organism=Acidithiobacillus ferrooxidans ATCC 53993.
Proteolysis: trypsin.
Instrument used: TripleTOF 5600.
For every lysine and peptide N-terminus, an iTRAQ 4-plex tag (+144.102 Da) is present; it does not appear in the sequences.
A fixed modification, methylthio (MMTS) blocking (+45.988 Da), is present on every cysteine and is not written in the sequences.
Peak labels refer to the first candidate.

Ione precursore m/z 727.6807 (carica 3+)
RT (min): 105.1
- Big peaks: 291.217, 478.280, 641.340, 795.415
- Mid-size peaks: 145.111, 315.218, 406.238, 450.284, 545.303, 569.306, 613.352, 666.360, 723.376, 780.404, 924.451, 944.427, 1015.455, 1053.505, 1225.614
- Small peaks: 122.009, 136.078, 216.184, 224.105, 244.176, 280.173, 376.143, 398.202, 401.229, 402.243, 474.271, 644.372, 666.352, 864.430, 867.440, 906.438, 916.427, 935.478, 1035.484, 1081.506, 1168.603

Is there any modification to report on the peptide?
Nope.

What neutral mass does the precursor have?
2180.020 Da, calculated as (m/z − 1.00728) × 3.

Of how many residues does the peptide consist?
A total of 18 residues.

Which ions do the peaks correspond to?
y_1: 291.217
y_2: 406.238
y_3: 569.306
y_4: 666.360
y_5: 723.376
y_6: 780.404
y_7: 867.440
y_8: 924.451
y_9: 1053.505
b_1: 244.176
b_2: 315.218
b_3: 478.280
b_4: 641.340
b_6: 795.415
b_7: 944.427
b_8: 1015.455
y_8-H2O: 906.438
y_9-H2O: 1035.484
a_1: 216.184
a_3: 450.284
a_4: 613.352
a_7: 916.427
imm(Y): 136.078
cleaved tag: 145.111

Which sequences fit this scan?
1) VAYYPGCALEGSGGPYDK	confident

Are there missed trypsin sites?
Missed sites: 0.

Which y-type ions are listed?
y1, y2, y3, y4, y5, y6, y7, y8 and y9.

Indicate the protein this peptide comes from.
Disulfide reductase (DN052_09105, A0A2W1KFS0), residues 4 to 21 (shared; other genes: 1).

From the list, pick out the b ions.
b1, b2, b3, b4, b6, b7 and b8.